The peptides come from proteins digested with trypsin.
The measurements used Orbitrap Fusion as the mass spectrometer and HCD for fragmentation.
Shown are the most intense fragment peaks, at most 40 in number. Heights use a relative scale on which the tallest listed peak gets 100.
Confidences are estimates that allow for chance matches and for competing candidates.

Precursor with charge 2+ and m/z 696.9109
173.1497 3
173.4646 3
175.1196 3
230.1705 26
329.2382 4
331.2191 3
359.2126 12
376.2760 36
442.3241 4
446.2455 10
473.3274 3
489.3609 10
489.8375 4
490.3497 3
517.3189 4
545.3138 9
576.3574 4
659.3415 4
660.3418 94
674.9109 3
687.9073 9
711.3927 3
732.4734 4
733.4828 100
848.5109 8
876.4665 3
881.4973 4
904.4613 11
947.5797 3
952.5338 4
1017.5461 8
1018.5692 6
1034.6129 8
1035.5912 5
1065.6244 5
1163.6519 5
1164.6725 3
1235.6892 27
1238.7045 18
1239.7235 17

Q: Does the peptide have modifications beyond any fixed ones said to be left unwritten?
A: Yes, record a TMT 6/10/11-plex tag on the N-terminus and a TMT 6/10/11-plex tag on K8.

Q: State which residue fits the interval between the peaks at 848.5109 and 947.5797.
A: The match is valine (V): gap 99.0688, residue mass 99.0684.

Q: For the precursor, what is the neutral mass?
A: 1391.807 Da, where the mass equals 2 times (m/z − 1.00728).

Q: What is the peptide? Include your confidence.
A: [TMT6plex]-ESVDPFIK[TMT6plex] (confident)

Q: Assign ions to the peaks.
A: 376.2760 y1 +K[TMT6plex]; 489.3609 y2 +I; 733.4828 y4 +PF; 848.5109 y5 +D; 947.5797 y6 +V; 1034.6129 y7 +S; 359.2126 b1 +[TMT6plex]-E; 446.2455 b2 +S; 545.3138 b3 +V; 660.3418 b4 +D; 904.4613 b6 +PF; 1017.5461 b7 +I; 331.2191 a1; 517.3189 a3; 876.4665 a6; 687.9073 p-H2O++; 230.1705 tag ion